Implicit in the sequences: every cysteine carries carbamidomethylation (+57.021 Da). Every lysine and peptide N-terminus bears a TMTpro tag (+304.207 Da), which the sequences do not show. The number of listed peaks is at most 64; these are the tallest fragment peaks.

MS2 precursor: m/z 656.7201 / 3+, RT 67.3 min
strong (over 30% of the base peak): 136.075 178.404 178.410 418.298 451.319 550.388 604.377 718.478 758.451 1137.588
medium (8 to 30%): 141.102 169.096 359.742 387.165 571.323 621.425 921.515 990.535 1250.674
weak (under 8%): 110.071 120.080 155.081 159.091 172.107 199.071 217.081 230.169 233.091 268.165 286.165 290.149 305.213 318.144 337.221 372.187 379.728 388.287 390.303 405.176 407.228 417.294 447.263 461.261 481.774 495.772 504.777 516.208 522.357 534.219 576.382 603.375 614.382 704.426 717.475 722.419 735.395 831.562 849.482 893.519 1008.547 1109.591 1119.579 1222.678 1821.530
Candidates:
  IWPGYSELPAVK (99%)
Modified residues: only the fixed ones
Elemental formula: C82[13C]14H148N16[15N]4O23
Calculated monoisotopic mass: 1967.1377 Da
Share of listed intensity explained: 74%
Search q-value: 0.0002
Species: Homo sapiens
Residues whose order the peaks leave open: P3-G4
Fragment assignments:
imm. Y	136.075
int(PA-CO)	141.102
int(PG)	155.081
imm. W	159.091
int(PA)	169.096
int(SE-H2O)	199.071
int(SE)	217.081
int(PAV)	268.165
tag ion	305.213
int(PGY)	318.144
y4++	359.742
a1+	390.303
int(PGYS)	405.176
b1+	418.298
y1+	451.319
int(PGYSE)	534.219
y2+	550.388
a2+	576.382
b2+	604.377
y3+	621.425
y4+	718.478
b4+	758.451
y5+	831.562
a5+	893.519
b5+	921.515
b6-H2O+	990.535
b6+	1008.547
a7+	1109.591
b7-H2O+	1119.579
b7+	1137.588
a8+	1222.678
b8+	1250.674

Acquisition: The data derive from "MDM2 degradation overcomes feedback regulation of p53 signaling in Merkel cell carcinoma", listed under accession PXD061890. The material is from Homo sapiens. Proteolysis: trypsin. MS/MS on Orbitrap Fusion Lumos, fragmentation by HCD.